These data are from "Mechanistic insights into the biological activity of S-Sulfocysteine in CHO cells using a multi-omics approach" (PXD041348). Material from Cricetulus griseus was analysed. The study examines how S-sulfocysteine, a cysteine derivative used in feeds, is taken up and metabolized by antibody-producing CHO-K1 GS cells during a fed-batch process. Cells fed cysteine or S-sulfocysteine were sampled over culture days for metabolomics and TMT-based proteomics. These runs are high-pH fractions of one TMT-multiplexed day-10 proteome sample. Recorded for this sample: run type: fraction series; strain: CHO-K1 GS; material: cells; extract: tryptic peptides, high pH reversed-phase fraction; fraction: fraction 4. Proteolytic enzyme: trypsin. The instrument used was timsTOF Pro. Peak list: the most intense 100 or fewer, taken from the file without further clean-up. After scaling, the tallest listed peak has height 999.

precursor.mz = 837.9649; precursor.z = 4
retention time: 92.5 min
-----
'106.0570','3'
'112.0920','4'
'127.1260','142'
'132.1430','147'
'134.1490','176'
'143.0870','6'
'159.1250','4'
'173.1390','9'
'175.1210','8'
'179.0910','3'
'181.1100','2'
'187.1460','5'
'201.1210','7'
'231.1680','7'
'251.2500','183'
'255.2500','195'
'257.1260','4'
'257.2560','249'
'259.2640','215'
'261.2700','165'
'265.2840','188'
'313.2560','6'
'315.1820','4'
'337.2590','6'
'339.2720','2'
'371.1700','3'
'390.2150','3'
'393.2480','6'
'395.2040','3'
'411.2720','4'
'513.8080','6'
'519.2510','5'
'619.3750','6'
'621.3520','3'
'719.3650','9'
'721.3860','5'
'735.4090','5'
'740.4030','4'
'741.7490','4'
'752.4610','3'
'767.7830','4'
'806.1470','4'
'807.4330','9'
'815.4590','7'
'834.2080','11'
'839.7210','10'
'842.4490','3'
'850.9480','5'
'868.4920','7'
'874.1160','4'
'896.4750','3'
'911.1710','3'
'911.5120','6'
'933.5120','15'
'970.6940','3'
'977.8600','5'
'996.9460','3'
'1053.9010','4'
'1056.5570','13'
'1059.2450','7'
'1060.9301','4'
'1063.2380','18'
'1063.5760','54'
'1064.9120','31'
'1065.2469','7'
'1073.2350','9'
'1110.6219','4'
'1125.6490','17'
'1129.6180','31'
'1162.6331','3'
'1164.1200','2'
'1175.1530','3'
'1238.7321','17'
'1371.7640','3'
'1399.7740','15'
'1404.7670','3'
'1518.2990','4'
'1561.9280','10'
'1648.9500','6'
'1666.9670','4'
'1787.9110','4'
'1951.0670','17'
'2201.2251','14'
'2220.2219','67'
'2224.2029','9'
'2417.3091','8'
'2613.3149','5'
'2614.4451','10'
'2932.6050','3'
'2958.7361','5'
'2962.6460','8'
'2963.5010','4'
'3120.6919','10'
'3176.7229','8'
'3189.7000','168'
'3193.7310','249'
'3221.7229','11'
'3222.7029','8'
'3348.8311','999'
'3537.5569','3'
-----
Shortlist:
  [+304.2071]-K[+304.2071]C[+57.0215]EVLC[+57.0215]SQSSK[+304.2071]PVTLTVEQSR: 90%
Modified residues: a TMTpro tag on the N-terminus, a TMTpro tag on K1, carbamidomethylation on C2, carbamidomethylation on C6 and a TMTpro tag on K11
Formula: C124[13C]21H249N33[15N]6O45S2
Precursor error: -1.7 ppm
Bonds covered: 13 of 20
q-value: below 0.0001
Protein match: Transmembrane 9 superfamily member (Tm9sf4, A0A9J7G615)
Position in protein: 100-120
Organism: Cricetulus griseus
Order not shown by the fragments: K1-V4, S7-Q8, P12-V13, T14-L15, Q19-S20
Marked peaks:
- 127.13: reporter ion
- 132.14: reporter ion
- 134.15: reporter ion
- 175.12: y1
- 390.22: y3
- 519.25: y4
- 719.37: y6
- 807.43: b8++
- 842.45: b9-NH3++
- 850.95: b9++
- 868.49: y13++
- 911.17: b16+++
- 911.51: b16+++ 13C
- 933.51: y8
- 1110.62: b11++
- 1125.65: b4
- 1129.62: y10
- 1238.73: b5
- 1561.93: y11
- 1648.95: y12
- 1787.91: b10
- 1951.07: y15
- 2220.22: b11
- 2224.20: y17
- 3348.83: precursor